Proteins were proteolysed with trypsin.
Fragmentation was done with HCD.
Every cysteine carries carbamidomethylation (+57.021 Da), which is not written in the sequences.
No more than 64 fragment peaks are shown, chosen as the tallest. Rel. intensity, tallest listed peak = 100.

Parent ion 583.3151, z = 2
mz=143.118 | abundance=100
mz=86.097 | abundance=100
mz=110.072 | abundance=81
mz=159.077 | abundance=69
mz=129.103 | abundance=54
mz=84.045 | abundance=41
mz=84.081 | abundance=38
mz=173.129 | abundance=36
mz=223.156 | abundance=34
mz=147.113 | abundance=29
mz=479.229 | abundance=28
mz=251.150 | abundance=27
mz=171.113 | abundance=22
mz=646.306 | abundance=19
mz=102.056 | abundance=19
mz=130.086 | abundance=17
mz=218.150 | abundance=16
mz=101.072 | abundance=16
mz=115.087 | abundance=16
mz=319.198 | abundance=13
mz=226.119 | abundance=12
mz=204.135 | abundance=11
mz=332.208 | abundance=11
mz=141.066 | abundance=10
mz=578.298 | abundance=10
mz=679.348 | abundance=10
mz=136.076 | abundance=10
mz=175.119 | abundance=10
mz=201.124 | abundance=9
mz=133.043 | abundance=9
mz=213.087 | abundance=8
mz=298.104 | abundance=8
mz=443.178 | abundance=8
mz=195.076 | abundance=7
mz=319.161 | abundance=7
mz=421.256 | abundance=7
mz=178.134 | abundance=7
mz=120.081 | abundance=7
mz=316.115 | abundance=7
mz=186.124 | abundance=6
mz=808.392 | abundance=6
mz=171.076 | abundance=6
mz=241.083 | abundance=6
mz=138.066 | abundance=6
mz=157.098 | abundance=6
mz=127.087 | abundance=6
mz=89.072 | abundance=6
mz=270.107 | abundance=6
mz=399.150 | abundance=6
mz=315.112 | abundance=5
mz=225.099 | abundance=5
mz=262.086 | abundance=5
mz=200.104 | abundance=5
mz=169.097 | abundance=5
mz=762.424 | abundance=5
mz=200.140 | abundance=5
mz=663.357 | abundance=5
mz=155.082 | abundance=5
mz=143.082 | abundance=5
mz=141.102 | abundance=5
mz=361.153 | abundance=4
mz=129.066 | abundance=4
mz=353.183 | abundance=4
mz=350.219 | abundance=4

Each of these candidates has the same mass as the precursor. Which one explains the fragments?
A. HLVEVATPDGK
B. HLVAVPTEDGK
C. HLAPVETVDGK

B: HLVAVPTEDGK. Tally of matched b and y ions: 5 for A, 7 for B and 4 for C.

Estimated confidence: 0.99
Peak assignments: 84.045 (immonium E-H2O) | 84.081 (immonium K-NH3) | 86.097 (immonium L/I) | 102.056 (immonium E) | 110.072 (immonium H) | 129.103 (y1-H2O) | 130.086 (y1-NH3) | 147.113 (y1) | 186.124 (y2-H2O) | 204.135 (y2) | 223.156 (a2) | 251.150 (b2) | 319.161 (y3) | 332.208 (b3-H2O) | 350.219 (b3) | 421.256 (b4) | 443.178 (int(PTED)) | 646.306 (y6)